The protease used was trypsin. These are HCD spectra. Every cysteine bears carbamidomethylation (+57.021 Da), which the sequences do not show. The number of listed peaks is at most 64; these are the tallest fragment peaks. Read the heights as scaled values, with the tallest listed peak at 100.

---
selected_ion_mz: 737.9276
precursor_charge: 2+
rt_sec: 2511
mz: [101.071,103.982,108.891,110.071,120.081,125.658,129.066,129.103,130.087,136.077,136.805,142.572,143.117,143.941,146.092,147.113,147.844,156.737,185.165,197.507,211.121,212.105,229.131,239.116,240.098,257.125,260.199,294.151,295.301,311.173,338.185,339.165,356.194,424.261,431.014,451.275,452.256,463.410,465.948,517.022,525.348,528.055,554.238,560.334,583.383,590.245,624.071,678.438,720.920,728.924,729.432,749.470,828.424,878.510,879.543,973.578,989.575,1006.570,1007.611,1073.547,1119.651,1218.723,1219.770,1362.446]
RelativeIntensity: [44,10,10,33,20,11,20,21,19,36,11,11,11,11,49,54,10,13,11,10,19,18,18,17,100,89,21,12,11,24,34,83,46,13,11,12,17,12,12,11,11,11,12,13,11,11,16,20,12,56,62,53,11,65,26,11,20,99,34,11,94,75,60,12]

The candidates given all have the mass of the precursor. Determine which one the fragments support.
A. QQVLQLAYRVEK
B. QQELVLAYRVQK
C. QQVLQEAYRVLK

C fits best.

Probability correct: 99%
Explained peaks: a1 at 101.071, y1-H2O at 129.103, y1-NH3 at 130.087, Imm-Y at 136.077, y1 at 147.113, a2 at 229.131, b2-H2O at 239.116, b2-NH3 at 240.098, b2 at 257.125, y2 at 260.199, b3-H2O at 338.185, b3-NH3 at 339.165, b3 at 356.194, b4-H2O at 451.275, b4-NH3 at 452.256, y9(2+) at 560.334, y5 at 678.438, prec-H2O(2+) at 728.924, prec-H2O(2+) isotope at 729.432, y6 at 749.470, y7 at 878.510, y8 at 1006.570, y9 at 1119.651, y10 at 1218.723